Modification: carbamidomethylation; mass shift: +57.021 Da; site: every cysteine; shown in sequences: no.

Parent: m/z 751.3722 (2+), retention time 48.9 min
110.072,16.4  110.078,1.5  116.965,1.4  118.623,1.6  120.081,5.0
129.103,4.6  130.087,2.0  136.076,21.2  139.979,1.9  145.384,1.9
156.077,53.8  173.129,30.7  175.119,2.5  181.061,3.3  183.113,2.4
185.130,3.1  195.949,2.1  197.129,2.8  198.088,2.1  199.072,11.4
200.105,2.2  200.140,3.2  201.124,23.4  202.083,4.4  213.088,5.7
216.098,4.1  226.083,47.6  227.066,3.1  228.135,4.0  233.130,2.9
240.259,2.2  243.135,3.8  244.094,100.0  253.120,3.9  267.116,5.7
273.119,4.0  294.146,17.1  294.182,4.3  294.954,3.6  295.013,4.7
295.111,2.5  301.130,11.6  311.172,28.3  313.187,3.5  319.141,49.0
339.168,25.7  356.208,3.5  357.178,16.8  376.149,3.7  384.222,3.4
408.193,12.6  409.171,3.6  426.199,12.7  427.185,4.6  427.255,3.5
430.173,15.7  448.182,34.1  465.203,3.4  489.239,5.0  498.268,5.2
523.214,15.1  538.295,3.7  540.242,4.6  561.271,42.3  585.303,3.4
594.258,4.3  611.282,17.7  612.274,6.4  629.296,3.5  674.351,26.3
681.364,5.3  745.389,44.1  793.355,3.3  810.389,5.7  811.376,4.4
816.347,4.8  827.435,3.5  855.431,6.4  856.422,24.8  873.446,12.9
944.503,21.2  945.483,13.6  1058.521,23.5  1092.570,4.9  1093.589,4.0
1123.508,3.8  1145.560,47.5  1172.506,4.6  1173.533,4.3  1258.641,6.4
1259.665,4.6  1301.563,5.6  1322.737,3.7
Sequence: ENISNAQALLEYH - 0.99
Chemical formula: C65H100N18O23
Calculated mass: 1500.7209 Da
Precursor mass error: +6.0 ppm
Explained intensity: 72%
Protein: RNA-binding protein FXR2 (FXR2, P51116)
Residues: 352-364
Peak labels: 110.072 is Imm-H, 136.076 is Imm-Y, 156.077 is y1, 173.129 is int IS-CO, 183.113 is int IS-H2O, 185.130 is int AL, 200.105 is int AQ, 200.140 is int NI-CO, 201.124 is int IS, 202.083 is int SN, 216.098 is a2, 226.083 is b2-H2O, 227.066 is b2-NH3, 228.135 is int NI, 243.135 is int LE, 244.094 is b2, 273.119 is int SNA, 301.130 is y2-H2O, 313.187 is int QAL, 319.141 is y2, 339.168 is b3-H2O, 357.178 is b3, 384.222 is int AQAL, 426.199 is b4-H2O, 427.185 is b4-NH3, 427.255 is int ALLE, 430.173 is y3-H2O, 448.182 is y3, 540.242 is b5-H2O, 561.271 is y4, 611.282 is b6-H2O, 629.296 is b6, 674.351 is y5, 745.389 is y6, 855.431 is y7-H2O, 856.422 is y7-NH3, 873.446 is y7, 1058.521 is y9, 1145.560 is y10, 1258.641 is y11

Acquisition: Species: Homo sapiens. Precursors were fragmented using HCD.